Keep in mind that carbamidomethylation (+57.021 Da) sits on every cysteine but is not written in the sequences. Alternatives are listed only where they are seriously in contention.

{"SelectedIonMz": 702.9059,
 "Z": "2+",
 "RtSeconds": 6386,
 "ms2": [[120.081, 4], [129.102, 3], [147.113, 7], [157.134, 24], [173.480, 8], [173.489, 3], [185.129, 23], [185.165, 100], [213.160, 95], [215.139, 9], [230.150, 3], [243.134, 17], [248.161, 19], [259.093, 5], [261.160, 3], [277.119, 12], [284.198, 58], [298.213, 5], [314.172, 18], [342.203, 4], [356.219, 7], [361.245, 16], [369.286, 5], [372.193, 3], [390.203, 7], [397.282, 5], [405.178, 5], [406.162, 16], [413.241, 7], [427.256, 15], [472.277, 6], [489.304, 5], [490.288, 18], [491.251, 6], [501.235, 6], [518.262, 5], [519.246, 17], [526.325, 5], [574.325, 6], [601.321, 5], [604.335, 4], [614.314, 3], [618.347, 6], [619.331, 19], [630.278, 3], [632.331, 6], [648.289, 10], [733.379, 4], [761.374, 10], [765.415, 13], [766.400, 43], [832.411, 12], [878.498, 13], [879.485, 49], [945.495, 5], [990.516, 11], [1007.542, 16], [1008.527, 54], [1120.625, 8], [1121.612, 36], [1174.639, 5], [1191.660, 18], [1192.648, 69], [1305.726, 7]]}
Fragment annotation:
147.113 y1
879.485 y7
1192.648 y10
1305.726 y11
213.160 b2
342.203 b3
413.241 b4
526.325 b5
129.102 y1-18
1174.639 y10-18
185.165 a2
314.172 IEA internal
427.256 IEAL internal
120.081 immonium F
Proposed sequence: VIEALQGMFIRK
Conf.: 99%
Alternatives: none
Monoisotopic mass: 1403.7959 Da; Explained intensity: 38%; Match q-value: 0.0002; From protein: Probable E3 ubiquitin-protein ligase HERC1 (HERC1, Q15751)

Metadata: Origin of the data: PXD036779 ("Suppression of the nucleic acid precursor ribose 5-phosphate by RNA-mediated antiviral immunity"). Material from Homo sapiens was analysed. The study asks how the antiviral kinase PKR changes host glucose metabolism, and proposes that it phosphorylates and inhibits ribose 5-phosphate isomerase A (RPIA). In this proteomics part, split-Venus-tagged RPIA was co-expressed in PKR-suppressed HEK293 cells with either wild-type PKR or kinase-dead PKR (K296R). Complexes were captured by GFP-Trap to map phosphorylated residues. Recorded for this sample: strain: HEK293 (PKR suppressed); material: cells; time: 48 h after transfection; extract: GFP-Trap pull-down, tryptic digest. Proteins were subjected to digestion with trypsin. Mass spectrometer: Orbitrap Fusion.